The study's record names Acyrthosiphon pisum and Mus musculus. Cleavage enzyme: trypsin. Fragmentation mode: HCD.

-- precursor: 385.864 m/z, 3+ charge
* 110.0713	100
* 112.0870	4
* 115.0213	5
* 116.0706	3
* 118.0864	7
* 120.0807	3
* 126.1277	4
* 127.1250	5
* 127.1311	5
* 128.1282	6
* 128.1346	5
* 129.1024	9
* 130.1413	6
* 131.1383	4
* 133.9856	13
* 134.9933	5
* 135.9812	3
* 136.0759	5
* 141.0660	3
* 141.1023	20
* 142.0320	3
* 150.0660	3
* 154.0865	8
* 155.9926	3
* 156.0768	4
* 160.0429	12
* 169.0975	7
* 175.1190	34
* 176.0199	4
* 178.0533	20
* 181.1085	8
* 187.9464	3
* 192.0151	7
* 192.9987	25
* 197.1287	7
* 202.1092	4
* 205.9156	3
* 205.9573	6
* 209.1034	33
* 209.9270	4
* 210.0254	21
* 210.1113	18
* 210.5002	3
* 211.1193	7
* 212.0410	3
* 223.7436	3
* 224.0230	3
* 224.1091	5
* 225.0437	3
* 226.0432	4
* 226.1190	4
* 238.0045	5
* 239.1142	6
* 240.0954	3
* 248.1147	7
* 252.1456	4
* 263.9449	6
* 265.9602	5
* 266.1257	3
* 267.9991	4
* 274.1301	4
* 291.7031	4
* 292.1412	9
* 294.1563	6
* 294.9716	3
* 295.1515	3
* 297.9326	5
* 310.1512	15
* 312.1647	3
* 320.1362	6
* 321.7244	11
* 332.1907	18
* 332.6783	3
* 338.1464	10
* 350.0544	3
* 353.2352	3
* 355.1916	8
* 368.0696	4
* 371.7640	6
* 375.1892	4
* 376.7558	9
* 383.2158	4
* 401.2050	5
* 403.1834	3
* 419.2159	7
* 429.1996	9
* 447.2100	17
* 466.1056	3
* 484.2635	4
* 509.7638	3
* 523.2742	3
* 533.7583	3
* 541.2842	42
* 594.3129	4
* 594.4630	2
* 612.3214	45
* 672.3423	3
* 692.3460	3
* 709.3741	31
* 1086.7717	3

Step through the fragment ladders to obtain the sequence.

The precursor at m/z 385.864, charge 3+, has a neutral mass of 1154.570 Da.

y series (read from the C-terminus; start 19.018, water plus a proton):
y1 175.1190: +156.1012 = R
y3 383.2158: +208.0968 = a gap that could be A + H
y4 484.2635: +101.0477 = T
y5 541.2842: +57.0207 = G
y6 612.3214: +71.0372 = A
y7 709.3741: +97.0527 = P
Step from the final y ion to the whole peptide (MH+): 446.20 = a gap, not read here

In the b series, reading runs from the N-terminus and begins at a proton (1.007):
b2 209.1034: +208.0961 = a gap that could be A + H
b3 310.1512: +101.0478 = T
b4 447.2100: +137.0588 = H

The steps fix [208.0961 Da]THPAGT[208.0968 Da]R, where a mass stands for residues that they leave open.

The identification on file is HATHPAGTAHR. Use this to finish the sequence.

- HA: calculated 208.096, observed 208.0961
- AH: calculated 208.096, observed 208.0968
Peptide mass: 1154.569 Da (calculated).

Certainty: 99%
Fragment matches:
  110.0713 immonium H
  112.0870 immonium R-NH3
  141.1023 internal PA-CO
  169.0975 internal PA
  175.1190 y1
  181.1085 a2
  209.1034 b2
  211.1193 internal TH-CO
  224.1091 b4^2
  226.1190 internal PAG
  239.1142 internal TH
  292.1412 b3-H2O
  295.1515 y2-NH3
  310.1512 b3
  355.1916 y7^2
  383.2158 y3
  419.2159 a4
  429.1996 b4-H2O
  447.2100 b4
  484.2635 y4
  509.7638 y10^2
  523.2742 y5-H2O
  541.2842 y5
  594.3129 y6-H2O
  612.3214 y6
  692.3460 y7-NH3
  709.3741 y7